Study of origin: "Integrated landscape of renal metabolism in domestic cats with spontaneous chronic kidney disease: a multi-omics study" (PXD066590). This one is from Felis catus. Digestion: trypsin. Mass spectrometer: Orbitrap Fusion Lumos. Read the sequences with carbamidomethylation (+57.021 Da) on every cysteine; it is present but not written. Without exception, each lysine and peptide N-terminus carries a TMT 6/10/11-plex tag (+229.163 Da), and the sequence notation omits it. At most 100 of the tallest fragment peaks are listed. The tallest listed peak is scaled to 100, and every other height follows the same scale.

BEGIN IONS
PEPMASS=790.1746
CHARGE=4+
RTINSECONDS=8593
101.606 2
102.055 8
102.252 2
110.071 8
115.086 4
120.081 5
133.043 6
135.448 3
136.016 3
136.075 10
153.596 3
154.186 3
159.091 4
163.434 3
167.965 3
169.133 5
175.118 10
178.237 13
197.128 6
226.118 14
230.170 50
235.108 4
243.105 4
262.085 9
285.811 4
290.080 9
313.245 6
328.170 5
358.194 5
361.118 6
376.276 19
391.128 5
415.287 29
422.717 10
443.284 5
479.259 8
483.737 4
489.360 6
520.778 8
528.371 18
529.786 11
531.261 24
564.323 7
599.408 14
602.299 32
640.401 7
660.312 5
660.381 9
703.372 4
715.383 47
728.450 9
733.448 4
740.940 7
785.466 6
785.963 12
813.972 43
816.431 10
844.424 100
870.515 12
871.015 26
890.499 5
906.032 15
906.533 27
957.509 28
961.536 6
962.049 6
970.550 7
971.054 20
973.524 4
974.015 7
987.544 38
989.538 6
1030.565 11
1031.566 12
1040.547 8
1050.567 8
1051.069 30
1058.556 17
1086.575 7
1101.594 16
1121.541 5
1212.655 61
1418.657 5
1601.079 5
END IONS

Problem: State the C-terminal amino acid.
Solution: Arginine, written R.

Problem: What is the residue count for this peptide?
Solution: Length: 24 residues.

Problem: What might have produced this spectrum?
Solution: EGDALELTCEAIGKPQPVMVTWVR (0.99)

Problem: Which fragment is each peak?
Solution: 844.42 = b6, 1212.66 = y10, 230.17 = cleaved tag, 715.38 = b5, 813.97 = y12++, 987.54 = y8, 602.30 = b4, 415.29 = GK internal, 957.51 = b7, 906.53 = y14++ M+1, 531.26 = b3, 528.37 = IGK internal, 1058.56 = b8, 906.03 = y14++, 599.41 = AIGK internal, 226.12 = PQ internal, 1031.57 = a8 M+1, 870.52 = y13++, 1030.57 = a8, 816.43 = a6, 175.12 = y1, 290.08 = CE internal, 660.38 = y5, 262.09 = TC internal, 1040.55 = b8-H2O, 1050.57 = y16++, 102.06 = Imm-E, 640.40 = GKPQ internal, 970.55 = y15++, 785.47 = y11++, 197.13 = PV internal, 133.04 = Imm-C(cam), 361.12 = CEA internal, 962.05 = y15-NH3++, 169.13 = PV-CO internal, 1418.66 = b11, 328.17 = PVM internal, 890.50 = y7, 391.13 = TCE internal, 159.09 = Imm-W, 973.52 = b14++

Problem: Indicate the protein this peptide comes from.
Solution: Cell adhesion molecule 1 (CADM1, A0ABI7Y755), residues 263 to 286.

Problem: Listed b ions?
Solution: b3, b4, b5, b6, b7, b8, b11 and b14.